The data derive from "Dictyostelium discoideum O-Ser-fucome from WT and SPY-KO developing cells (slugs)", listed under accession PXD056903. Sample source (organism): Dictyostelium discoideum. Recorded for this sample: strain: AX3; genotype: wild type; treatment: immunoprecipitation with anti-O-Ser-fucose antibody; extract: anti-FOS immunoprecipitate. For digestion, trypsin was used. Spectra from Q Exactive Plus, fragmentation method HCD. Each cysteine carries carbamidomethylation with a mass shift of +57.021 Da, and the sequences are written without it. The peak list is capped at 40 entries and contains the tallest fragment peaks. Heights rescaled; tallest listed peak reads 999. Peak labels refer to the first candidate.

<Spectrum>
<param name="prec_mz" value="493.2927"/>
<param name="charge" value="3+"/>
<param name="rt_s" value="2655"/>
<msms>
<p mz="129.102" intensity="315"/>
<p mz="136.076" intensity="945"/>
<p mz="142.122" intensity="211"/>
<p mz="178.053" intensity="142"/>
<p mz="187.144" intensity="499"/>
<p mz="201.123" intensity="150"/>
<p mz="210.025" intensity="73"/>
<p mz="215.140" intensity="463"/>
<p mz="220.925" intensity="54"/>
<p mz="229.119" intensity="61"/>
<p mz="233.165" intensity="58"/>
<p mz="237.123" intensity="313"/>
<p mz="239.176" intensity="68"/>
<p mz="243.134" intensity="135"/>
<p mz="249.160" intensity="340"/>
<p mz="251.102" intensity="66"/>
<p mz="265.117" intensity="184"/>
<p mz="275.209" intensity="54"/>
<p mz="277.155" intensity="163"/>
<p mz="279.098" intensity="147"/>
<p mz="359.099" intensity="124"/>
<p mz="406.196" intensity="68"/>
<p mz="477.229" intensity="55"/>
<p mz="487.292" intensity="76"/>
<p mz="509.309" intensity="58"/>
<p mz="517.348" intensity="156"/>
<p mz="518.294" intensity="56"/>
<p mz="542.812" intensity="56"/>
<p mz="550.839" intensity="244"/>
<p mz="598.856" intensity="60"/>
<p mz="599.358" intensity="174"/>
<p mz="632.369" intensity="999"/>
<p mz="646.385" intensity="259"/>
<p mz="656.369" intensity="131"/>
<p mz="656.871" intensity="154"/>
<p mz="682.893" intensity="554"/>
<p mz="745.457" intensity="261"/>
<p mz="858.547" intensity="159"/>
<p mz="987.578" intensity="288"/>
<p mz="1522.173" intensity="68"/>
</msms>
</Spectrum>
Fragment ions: 129.102 = y1-H2O, 136.076 = imm(Y), 187.144 = a2, 201.123 = int(VE-CO), 215.140 = b2, 229.119 = int(VE), 237.123 = int(TY-CO), 243.134 = int(IE), 249.160 = int(YI-CO), 265.117 = int(TY), 277.155 = int(YI), 406.196 = int(YIE), 487.292 = prec-H2O+++, 517.348 = y4, 550.839 = y9++, 632.369 = y10++, 646.385 = y5, 682.893 = y11++, 745.457 = y6, 858.547 = y7, 987.578 = y8
Candidates, best first: {"ITYIEIVETLRK": 0.99}
Precursor mass error: +0.7 ppm
Explained intensity: 79%
Bond coverage: 8 of 11
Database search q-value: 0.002
Protein match: Calcium-binding protein 2 (cbp2, P54653)
Position in protein: 33-44
Taxon: Dictyostelium discoideum
Neutral mass: 1476.856 Da